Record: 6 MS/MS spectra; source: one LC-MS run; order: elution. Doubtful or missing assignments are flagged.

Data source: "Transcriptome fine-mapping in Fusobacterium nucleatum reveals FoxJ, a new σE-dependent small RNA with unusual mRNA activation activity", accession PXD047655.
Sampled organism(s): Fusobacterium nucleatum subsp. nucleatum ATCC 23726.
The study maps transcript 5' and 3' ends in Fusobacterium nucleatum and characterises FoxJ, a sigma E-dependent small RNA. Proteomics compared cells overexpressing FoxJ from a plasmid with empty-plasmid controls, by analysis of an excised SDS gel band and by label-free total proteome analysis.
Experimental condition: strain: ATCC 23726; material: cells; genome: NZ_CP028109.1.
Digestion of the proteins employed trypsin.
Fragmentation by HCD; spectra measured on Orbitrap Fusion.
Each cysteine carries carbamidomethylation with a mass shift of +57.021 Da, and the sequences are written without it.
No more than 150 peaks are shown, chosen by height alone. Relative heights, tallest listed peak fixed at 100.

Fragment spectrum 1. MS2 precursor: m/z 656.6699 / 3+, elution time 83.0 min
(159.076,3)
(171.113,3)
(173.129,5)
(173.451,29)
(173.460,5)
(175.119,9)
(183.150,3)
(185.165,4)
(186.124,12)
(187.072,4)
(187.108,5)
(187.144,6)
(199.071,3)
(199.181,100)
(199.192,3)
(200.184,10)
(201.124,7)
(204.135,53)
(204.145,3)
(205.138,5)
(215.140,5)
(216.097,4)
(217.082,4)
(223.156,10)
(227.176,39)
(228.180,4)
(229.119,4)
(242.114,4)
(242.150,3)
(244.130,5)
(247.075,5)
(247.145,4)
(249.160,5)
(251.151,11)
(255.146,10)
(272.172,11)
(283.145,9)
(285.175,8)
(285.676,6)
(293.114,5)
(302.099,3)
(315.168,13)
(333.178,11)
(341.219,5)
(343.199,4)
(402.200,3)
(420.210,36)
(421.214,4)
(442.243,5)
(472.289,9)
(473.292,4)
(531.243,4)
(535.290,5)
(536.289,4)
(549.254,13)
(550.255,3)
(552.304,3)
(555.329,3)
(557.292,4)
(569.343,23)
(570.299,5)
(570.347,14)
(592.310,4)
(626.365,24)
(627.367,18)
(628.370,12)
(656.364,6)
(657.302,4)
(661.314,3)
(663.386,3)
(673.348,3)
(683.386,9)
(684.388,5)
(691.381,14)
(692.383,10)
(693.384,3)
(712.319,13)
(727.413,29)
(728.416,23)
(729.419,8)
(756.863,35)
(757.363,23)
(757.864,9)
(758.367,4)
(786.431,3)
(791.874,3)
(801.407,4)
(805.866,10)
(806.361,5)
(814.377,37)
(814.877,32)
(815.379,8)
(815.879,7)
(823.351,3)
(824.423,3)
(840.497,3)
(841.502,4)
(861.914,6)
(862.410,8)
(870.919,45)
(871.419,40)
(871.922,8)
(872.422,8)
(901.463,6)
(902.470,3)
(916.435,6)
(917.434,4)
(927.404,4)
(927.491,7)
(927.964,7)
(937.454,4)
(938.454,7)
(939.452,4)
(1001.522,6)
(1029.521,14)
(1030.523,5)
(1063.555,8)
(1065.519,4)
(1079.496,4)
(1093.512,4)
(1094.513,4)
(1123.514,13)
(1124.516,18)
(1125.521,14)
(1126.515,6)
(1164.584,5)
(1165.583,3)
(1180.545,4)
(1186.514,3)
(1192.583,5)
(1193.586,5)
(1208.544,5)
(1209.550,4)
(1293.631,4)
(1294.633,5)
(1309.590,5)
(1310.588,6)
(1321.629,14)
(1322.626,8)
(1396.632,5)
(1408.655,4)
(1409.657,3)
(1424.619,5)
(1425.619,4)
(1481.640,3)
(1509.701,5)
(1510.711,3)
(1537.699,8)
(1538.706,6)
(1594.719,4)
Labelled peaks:
204.135,y2 +GK
333.178,y3 +E
420.210,y4 +S
549.254,y5 +E
712.319,y6 +Y
927.404,y8 +SQ
1186.514,y10 +QM
756.863,y13++ +GRL
814.377,y14++ +N[+0.9840]
870.919,y15++ +L
227.176,b2 +IL
186.124,y2-H2O
187.108,y2-NH3
315.168,y3-H2O
402.200,y4-H2O
531.243,y5-H2O
823.351,y7-NH3
805.866,y14-NH3++
861.914,y15-H2O++
862.410,y15-NH3++
199.181,a2
159.076,internal-EG-CO
187.072,internal-EG
199.071,internal-ES-H2O
201.124,internal-LN[+0.9840]-CO
216.097,internal-SQ
217.082,internal-ES
229.119,internal-LN[+0.9840]
242.150,internal-LQ
293.114,internal-YE
442.243,internal-LN[+0.9840]GR
200.184,a2 iso1
205.138,y2 iso1
228.180,b2 iso1
421.214,y4 iso1
550.255,y5 iso1
757.363,y13++ iso1
757.864,y13++ iso2
758.367,y13++ iso3
814.877,y14++ iso1
815.379,y14++ iso2
815.879,y14++ iso3
871.419,y15++ iso1
871.922,y15++ iso2
872.422,y15++ iso3
Leading candidate: ILLN[+0.9840]GRLQMSQYESEGK selected as M+1 (fairly confident)

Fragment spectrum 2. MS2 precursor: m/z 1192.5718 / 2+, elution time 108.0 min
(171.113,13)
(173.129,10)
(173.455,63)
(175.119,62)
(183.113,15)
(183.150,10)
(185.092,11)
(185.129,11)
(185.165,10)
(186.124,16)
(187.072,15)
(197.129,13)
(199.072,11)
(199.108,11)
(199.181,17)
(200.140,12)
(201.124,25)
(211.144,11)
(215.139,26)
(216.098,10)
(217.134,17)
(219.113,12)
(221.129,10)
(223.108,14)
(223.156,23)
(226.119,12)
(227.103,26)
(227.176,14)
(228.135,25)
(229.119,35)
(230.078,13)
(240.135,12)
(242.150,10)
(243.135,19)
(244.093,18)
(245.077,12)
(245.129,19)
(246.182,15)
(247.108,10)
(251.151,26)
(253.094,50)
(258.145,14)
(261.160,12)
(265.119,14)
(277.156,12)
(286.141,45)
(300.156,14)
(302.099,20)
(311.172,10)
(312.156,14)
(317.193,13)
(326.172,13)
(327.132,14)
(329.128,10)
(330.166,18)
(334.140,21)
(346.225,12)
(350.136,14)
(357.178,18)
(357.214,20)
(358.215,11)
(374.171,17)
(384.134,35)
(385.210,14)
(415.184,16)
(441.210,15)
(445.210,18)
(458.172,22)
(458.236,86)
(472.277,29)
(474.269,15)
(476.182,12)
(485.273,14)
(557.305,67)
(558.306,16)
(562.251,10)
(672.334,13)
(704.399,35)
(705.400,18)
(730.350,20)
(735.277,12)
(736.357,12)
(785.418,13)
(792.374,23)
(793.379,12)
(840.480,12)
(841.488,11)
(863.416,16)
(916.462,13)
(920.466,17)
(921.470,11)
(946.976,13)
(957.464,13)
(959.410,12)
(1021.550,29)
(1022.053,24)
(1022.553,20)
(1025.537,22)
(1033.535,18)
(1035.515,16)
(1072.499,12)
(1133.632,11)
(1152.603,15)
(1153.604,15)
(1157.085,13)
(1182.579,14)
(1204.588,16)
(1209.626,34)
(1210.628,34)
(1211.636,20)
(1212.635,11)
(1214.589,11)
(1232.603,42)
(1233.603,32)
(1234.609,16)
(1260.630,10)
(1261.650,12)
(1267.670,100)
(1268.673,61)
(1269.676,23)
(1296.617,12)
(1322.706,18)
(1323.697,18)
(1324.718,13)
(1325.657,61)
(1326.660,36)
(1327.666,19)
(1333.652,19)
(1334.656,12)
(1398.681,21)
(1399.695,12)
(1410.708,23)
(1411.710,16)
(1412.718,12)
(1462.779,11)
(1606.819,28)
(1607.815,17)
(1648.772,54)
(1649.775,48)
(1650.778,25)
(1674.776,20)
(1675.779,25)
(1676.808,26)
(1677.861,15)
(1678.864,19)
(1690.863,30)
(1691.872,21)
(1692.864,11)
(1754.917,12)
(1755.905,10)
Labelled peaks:
175.119,y1 +R
458.236,y4 +PGE
557.305,y5 +V
672.334,y6 +D
785.418,y7 +L
1035.515,y9 +SY
1182.579,y10 +F
1296.617,y11 +N
229.119,b2 +VE
286.141,b3 +G
385.210,b4 +V
441.210,y4-NH3
201.124,a2
258.145,a3
357.214,a4
558.306,y5 iso1
Leading candidate: VEGVIESMDQNFSYLDVPGER (fairly confident)
Precursor error: +12.1 ppm

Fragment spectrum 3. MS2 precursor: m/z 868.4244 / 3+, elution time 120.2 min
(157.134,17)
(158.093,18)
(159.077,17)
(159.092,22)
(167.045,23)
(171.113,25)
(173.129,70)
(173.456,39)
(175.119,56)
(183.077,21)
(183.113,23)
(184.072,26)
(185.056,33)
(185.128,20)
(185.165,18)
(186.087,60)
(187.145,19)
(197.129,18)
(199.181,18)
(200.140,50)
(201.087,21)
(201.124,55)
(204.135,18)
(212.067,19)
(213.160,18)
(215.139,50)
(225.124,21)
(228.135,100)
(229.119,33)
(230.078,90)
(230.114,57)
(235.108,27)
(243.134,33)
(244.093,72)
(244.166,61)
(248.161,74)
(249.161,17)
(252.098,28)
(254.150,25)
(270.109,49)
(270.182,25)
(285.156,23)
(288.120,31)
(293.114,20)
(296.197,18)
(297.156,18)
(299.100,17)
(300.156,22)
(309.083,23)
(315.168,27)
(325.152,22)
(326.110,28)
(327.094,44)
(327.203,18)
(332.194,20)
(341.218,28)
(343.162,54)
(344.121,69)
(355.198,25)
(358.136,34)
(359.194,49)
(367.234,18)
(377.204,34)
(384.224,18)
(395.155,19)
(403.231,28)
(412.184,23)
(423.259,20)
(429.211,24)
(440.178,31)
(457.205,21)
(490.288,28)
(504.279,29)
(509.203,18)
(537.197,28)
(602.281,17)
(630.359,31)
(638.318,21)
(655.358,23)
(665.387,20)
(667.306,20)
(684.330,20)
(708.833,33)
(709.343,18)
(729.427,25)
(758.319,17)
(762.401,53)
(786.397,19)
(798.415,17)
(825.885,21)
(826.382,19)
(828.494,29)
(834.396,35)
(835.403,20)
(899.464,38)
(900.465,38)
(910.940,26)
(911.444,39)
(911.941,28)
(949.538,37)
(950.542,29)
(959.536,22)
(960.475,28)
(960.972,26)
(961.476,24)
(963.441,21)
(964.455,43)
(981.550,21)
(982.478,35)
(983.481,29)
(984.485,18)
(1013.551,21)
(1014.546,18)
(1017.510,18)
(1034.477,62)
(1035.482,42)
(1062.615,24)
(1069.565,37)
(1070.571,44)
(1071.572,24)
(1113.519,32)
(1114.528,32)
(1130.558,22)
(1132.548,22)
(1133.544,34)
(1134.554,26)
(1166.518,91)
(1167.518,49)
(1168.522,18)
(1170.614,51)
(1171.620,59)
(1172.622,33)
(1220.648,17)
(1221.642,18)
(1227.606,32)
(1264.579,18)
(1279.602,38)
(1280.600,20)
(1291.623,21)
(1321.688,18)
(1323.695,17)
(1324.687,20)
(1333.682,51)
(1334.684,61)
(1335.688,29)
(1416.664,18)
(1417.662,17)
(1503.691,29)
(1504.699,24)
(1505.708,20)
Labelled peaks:
248.161,y2 +TK
377.204,y3 +E
490.288,y4 +I
762.401,y7 +GNT
964.455,y9 +SD
1166.518,y11 +SD
1279.602,y12 +L
1416.664,y13 +H
708.833,y13++
1503.691,y14 +S
825.885,y15++ +F
910.940,y17++ +GI
960.475,y18++ +V
230.078,b2 +NN[+0.9840]
344.121,b3 +N
457.205,b4 +L
684.330,b6 +NL
359.194,y3-H2O
212.067,b2-H2O
326.110,b3-H2O
327.094,b3-NH3
440.178,b4-NH3
667.306,b6-NH3
429.211,a4
270.182,internal-LVG
327.203,internal-NLV
341.218,internal-LNL
343.162,internal-N[+0.9840]NL
384.224,internal-NLVG
249.161,y2 iso1
826.382,y15++ iso1
911.444,y17++ iso1
911.941,y17++ iso2
960.972,y18++ iso1
961.476,y18++ iso2
1167.518,y11 iso1
1168.522,y11 iso2
1280.600,y12 iso1
1417.662,y13 iso1
1504.699,y14 iso1
1505.708,y14 iso2
Leading candidate: NN[+0.9840]NLNLVGIFSHLSDSDGNTIETK (leaning); N[+0.9840]NNLNLVGIFSHLSDSDGNTIETK (doubtful)

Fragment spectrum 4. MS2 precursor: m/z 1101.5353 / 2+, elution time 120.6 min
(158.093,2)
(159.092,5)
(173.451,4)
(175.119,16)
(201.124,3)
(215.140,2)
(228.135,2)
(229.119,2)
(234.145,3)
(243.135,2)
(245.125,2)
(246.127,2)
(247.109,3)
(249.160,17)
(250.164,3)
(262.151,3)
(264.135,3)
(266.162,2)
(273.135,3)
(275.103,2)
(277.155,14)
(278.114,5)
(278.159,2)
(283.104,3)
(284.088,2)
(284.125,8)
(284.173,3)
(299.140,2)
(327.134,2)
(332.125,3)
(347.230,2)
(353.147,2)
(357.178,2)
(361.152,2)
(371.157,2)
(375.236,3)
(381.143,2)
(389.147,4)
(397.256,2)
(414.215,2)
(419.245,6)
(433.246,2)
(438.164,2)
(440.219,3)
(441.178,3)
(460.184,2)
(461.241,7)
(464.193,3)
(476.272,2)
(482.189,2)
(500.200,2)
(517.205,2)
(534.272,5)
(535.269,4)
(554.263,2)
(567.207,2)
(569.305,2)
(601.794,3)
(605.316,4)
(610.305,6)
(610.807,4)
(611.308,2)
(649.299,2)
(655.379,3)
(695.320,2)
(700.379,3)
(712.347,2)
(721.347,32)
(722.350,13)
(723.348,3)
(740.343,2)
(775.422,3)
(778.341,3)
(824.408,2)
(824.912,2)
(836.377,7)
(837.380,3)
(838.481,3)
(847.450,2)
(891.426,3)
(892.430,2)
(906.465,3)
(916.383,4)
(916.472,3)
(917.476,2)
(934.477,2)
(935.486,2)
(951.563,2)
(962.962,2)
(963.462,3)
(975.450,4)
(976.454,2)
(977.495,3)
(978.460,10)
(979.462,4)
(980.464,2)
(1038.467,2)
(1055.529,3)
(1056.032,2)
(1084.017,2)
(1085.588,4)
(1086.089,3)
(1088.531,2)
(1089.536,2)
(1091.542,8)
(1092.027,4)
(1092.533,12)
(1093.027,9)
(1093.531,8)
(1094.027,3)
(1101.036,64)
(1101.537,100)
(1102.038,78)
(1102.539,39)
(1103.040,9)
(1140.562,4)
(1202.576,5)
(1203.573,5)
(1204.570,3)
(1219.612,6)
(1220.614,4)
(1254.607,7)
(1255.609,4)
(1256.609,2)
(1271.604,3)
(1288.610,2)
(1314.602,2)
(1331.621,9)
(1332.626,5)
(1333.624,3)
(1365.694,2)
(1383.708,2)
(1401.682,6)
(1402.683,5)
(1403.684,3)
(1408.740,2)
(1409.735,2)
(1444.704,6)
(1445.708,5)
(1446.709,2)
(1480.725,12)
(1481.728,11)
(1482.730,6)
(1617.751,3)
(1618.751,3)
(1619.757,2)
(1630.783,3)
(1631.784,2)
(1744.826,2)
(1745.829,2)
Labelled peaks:
175.119,y1 +R
262.151,y2 +S
375.236,y3 +I
721.347,y5 +WC
836.377,y6 +D
1219.612,y9 +NIR
610.305,y9++
824.408,y12++ +WLE
962.962,y14++ +YN
277.155,b2 +IY
440.219,b3 +Y
554.263,b4 +N
740.343,b5 +W
1365.694,b10
1480.725,b11 +D
158.093,y1-NH3
245.125,y2-NH3
975.450,y7-NH3
1088.531,y8-NH3
1202.576,y9-NH3
601.794,y9-NH3++
1331.621,y10-NH3
1444.704,y11-NH3
1630.783,y12-NH3
1744.826,y13-NH3
249.160,a2
712.347,a5
1092.027,precursor-H2O++
1092.533,precursor-NH3++
1101.036,precursor++
201.124,internal-IS
215.140,internal-LE-CO
228.135,internal-NI
243.135,internal-LE
278.114,internal-YN
299.140,internal-YY-CO
327.134,internal-YY
357.178,internal-LEN
414.215,internal-NWL
441.178,internal-YYN
464.193,internal-YNW
159.092,immonium W
250.164,a2 iso1
278.159,b2 iso1
610.807,y9++ iso1
611.308,y9++ iso2
722.350,y5 iso1
723.348,y5 iso2
824.912,y12++ iso1
837.380,y6 iso1
963.462,y14++ iso1
976.454,y7-NH3 iso1
1089.536,y8-NH3 iso1
1093.027,precursor-NH3++ iso1
1093.531,precursor-NH3++ iso2
1094.027,precursor-NH3++ iso3
1101.537,precursor++ iso1
1102.038,precursor++ iso2
1102.539,precursor++ iso3
1203.573,y9-NH3 iso1
1204.570,y9-NH3 iso2
1220.614,y9 iso1
1332.626,y10-NH3 iso1
1333.624,y10-NH3 iso2
1445.708,y11-NH3 iso1
1446.709,y11-NH3 iso2
1481.728,b11 iso1
1482.730,b11 iso2
1631.784,y12-NH3 iso1
1745.829,y13-NH3 iso1
Leading candidate: IYYNWLENIRDWCISR selected as M+1 (confident)

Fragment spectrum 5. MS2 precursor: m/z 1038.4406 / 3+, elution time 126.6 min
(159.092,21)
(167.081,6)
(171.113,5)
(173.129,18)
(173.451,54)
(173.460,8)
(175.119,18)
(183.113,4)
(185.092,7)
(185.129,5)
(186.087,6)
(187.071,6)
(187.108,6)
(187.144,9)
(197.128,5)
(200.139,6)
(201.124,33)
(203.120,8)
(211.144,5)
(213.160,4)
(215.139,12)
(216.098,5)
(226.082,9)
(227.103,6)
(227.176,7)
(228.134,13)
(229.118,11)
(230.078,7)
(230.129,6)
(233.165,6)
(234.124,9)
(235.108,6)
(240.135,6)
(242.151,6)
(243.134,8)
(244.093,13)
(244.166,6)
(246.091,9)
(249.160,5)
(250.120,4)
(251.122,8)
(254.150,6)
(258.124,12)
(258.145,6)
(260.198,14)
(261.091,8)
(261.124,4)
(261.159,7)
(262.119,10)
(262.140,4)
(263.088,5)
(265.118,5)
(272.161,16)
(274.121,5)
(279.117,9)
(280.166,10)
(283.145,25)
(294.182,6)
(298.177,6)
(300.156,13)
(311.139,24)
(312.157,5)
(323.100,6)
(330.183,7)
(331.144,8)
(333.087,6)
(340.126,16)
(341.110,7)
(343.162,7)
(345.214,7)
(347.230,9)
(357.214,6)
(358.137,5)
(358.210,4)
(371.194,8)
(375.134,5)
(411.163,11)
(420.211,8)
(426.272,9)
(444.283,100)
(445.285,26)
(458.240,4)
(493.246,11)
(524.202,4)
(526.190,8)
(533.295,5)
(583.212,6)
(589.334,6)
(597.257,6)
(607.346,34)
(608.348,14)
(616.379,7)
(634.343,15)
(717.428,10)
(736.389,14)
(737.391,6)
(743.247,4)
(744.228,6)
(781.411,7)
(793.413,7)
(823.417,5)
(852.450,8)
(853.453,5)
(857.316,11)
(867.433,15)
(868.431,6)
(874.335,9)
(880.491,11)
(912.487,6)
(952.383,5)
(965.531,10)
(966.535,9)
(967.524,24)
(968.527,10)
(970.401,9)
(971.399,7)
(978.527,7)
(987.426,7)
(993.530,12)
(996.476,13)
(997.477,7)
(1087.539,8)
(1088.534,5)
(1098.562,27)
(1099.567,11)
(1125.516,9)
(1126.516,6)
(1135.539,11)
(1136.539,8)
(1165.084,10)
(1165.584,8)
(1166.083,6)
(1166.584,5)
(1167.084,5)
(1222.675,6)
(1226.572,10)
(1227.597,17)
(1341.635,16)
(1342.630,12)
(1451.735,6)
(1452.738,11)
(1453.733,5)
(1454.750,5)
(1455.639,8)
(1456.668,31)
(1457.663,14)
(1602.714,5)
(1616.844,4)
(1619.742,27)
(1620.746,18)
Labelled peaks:
260.198,y2 +LK
347.230,y3 +S
444.283,y4 +P
607.346,y5 +Y
736.389,y6 +E
867.433,y7 +M
996.476,y8 +E
1125.516,y9 +E
1226.572,y10 +T
1455.639,y12 +ND
1602.714,y13 +F
244.093,b2 +EN
358.137,b3 +N
874.335,b8
987.426,b9 +L
426.272,y4-H2O
589.334,y5-H2O
226.082,b2-H2O
340.126,b3-H2O
341.110,b3-NH3
411.163,b4-H2O
526.190,b5-H2O
583.212,b6-H2O
743.247,b7-H2O
744.228,b7-NH3
857.316,b8-NH3
970.401,b9-NH3
216.098,a2
280.166,internal-PSL-H2O
298.177,internal-PSL
331.144,internal-GCL
333.087,internal-DGC
524.202,internal-FMMN
445.285,y4 iso1
608.348,y5 iso1
737.391,y6 iso1
868.431,y7 iso1
971.399,b9-NH3 iso1
997.477,y8 iso1
1126.516,y9 iso1
Leading candidate: ENNADGCLLFMMNFNDTEEMEYPSLK selected as M+1 (fairly confident); ENNADGCLLFMMN[+0.9840]FNDTEEMEYPSLK (doubtful)

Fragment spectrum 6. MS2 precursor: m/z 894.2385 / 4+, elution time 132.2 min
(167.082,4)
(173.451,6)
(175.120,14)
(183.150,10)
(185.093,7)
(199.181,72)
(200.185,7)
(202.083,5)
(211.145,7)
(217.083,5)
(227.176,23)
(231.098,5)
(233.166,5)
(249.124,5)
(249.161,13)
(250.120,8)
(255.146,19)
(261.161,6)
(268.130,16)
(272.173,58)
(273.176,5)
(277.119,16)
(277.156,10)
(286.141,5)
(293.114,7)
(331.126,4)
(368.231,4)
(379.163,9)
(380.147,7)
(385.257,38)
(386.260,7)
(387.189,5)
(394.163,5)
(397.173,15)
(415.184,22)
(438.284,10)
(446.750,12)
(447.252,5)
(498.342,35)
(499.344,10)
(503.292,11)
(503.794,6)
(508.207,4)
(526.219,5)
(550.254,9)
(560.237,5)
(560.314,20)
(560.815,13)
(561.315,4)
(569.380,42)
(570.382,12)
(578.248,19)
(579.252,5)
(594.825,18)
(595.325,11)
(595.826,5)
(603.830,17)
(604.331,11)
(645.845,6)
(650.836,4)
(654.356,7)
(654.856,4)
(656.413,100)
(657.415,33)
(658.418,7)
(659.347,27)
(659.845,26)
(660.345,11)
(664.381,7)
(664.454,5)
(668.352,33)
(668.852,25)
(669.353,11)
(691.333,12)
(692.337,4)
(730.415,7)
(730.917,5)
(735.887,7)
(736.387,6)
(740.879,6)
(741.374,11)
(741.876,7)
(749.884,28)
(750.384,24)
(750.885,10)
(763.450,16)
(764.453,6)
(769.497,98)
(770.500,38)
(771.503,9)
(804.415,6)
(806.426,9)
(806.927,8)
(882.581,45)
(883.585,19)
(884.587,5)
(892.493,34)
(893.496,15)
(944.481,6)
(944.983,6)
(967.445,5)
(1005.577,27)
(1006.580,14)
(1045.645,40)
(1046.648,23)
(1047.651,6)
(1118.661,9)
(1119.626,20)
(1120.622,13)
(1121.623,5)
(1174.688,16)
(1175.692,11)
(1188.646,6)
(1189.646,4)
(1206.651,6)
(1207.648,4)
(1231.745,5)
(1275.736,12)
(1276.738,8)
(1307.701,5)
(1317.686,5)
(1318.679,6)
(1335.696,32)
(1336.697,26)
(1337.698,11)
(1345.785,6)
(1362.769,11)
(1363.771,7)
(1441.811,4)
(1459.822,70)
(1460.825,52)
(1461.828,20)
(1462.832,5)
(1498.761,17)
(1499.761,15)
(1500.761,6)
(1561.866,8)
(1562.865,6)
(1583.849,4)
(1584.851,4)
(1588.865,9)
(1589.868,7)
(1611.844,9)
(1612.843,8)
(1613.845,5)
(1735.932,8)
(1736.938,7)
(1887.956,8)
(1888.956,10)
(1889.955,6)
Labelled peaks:
175.120,y1 +R
272.173,y2 +P
385.257,y3 +L
498.342,y4 +L
569.380,y5 +A
656.413,y6 +S
769.497,y7 +L
882.581,y8 +I
1045.645,y9 +Y
1174.688,y10 +E
1275.736,y11 +T
1362.769,y12 +S
1459.822,y13 +P
730.415,y13++
1588.865,y14 +E
1735.932,y15 +F
227.176,b2 +II
664.454,b6
1118.661,b10
1231.745,b11 +L
1345.785,b12 +N
1561.866,b14 +SE
255.146,y2-NH3
368.231,y3-NH3
1441.811,y13-H2O
199.181,a2
167.082,internal-PS-H2O
183.150,internal-IP-CO
185.093,internal-PS
202.083,internal-NS
211.145,internal-IP
217.083,internal-SE
231.098,internal-TE
233.166,internal-IF-CO
249.124,internal-FE-CO
249.161,internal-YI-CO
261.161,internal-IF
268.130,internal-PST-H2O
277.119,internal-FE
277.156,internal-YI
286.141,internal-PST
293.114,internal-EY
331.126,internal-NSE
380.147,internal-SEY
394.163,internal-TEY
415.184,internal-EPST
438.284,internal-PIAR
578.248,internal-PSTEY
664.381,internal-PIARPE
691.333,internal-PSTEYI
200.185,a2 iso1
273.176,y2 iso1
386.260,y3 iso1
499.344,y4 iso1
570.382,y5 iso1
579.252,internal-PSTEY iso1
657.415,y6 iso1
658.418,y6 iso2
692.337,internal-PSTEYI iso1
730.917,y13++ iso1
770.500,y7 iso1
771.503,y7 iso2
883.585,y8 iso1
884.587,y8 iso2
1046.648,y9 iso1
1047.651,y9 iso2
1175.692,y10 iso1
1276.738,y11 iso1
1363.771,y12 iso1
1460.825,y13 iso1
1461.828,y13 iso2
1462.832,y13 iso3
1562.865,b14 iso1
1589.868,y14 iso1
1736.938,y15 iso1
Leading candidate: IIPIARPEVELNSEYIFEPSTEYILSALLPR selected as M+1 (confident)